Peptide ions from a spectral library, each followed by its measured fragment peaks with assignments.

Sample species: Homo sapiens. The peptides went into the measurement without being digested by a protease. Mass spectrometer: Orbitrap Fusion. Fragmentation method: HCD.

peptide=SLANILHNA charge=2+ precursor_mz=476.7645
84.081 = 5
86.096 = 34 [immonium L/I]
87.044 = 4
87.055 = 8 [immonium N]
110.071 = 25 [immonium H]
120.081 = 2
128.107 = 3
129.102 = 3
157.133 = 3
173.128 = 100 [a(2)]
173.480 = 2
186.087 = 13 [y(2)-H2O]
200.140 = 3 [internal NI-CO]
201.124 = 36 [b(2)]
204.098 = 4 [y(2)]
223.156 = 2 [internal LH-CO]
228.135 = 3 [internal NI]
251.150 = 8 [internal LH]
252.109 = 6 [internal HN]
254.150 = 2 [b(3)-H2O]
272.161 = 7 [b(3)]
299.172 = 7 [internal LAN]
341.157 = 23 [y(3)]
364.235 = 2 [internal ILH]
376.707 = 4 [y(7)^2+]
386.204 = 4 [b(4)]
454.242 = 17 [y(4)]
459.245 = 6
467.759 = 2 [precursor-H2O^2+]
468.253 = 7 [precursor-NH3^2+]
482.261 = 3 [b(5)-NH3]
499.288 = 5 [b(5)]
521.320 = 3
549.315 = 6
567.325 = 6 [y(5)]
663.357 = 5
664.344 = 3 [y(6)-NH3]
681.368 = 17 [y(6)]
735.378 = 5 [y(7)-NH3]
752.405 = 53 [y(7)]
ID confidence: 99%